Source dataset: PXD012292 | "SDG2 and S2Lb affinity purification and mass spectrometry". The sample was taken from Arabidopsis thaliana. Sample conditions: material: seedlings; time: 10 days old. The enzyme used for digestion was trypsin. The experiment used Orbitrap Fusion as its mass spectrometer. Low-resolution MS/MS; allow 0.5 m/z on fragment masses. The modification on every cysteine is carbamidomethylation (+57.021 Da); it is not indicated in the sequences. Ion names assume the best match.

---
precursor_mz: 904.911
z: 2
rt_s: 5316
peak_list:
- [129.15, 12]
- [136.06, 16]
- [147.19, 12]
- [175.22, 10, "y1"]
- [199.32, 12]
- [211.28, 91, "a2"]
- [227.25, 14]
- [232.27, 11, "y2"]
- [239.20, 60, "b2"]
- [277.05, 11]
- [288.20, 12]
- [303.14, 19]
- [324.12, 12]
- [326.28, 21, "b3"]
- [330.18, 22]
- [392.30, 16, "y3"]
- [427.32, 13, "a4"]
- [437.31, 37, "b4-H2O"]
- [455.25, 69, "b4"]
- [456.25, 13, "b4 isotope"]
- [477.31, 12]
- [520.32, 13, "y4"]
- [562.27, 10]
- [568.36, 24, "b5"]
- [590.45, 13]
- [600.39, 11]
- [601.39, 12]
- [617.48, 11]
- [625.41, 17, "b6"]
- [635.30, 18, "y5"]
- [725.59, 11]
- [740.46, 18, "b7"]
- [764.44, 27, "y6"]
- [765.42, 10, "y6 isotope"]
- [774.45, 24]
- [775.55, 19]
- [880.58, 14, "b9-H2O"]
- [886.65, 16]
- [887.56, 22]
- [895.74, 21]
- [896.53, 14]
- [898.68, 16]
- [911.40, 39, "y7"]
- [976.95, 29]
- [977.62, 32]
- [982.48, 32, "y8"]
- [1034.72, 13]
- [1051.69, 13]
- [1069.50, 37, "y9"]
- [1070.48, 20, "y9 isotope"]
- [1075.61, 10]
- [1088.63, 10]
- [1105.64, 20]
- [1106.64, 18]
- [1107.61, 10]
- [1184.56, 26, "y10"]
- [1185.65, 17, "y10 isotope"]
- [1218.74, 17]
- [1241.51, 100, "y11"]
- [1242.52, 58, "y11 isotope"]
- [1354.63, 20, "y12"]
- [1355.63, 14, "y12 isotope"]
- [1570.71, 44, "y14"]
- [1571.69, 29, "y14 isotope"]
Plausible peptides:
1. (+26.02)-VISELGDSAFEDQCGR: 85%
Modified residues: an acetaldehyde adduct on the N-terminus | Matched intensity: 64% | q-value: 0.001 | Observed mass: 1807.807 Da | Stretches of unproven order: V1-I2